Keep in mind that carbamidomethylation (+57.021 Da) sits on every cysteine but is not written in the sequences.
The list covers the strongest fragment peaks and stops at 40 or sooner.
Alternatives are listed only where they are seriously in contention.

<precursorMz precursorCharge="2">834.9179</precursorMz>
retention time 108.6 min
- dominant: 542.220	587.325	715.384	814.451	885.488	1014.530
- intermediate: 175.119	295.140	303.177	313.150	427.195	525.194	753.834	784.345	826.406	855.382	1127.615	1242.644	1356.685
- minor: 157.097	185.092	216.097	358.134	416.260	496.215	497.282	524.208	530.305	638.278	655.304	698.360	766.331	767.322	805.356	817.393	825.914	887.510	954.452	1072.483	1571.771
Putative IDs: {"PSQNDLEAVQGNIQR": "very high, 99%"}
PTMs: none; Formula: C68H113N23O26; Monoisotopic mass: 1667.8227 Da; Bonds covered: 14 of 14; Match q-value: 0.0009; Order not fixed by the main ion series: none
Peak labels:
- 175.119: y1
- 303.177: y2
- 416.260: y3
- 530.305: y4
- 587.325: y5
- 715.384: y6
- 814.451: y7
- 885.488: y8
- 1014.530: y9
- 1127.615: y10
- 1242.644: y11
- 1356.685: y12
- 1571.771: y14
- 185.092: b2
- 313.150: b3
- 427.195: b4
- 542.220: b5
- 655.304: b6
- 784.345: b7
- 855.382: b8
- 954.452: b9
- 698.360: y6-NH3
- 295.140: b3-H2O
- 524.208: b5-H2O
- 525.194: b5-NH3
- 638.278: b6-NH3
- 766.331: b7-H2O
- 767.322: b7-NH3
- 157.097: a2
- 825.914: p-H2O²⁺
- 826.406: p-NH3²⁺
- 216.097: internal-SQ
- 358.134: internal-QND

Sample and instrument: Experimental condition: organism: Synechococcus; treatment: cyanophage infection. The digest was prepared with trypsin. The fragmentation method was HCD, and the measurements were made on Q Exactive.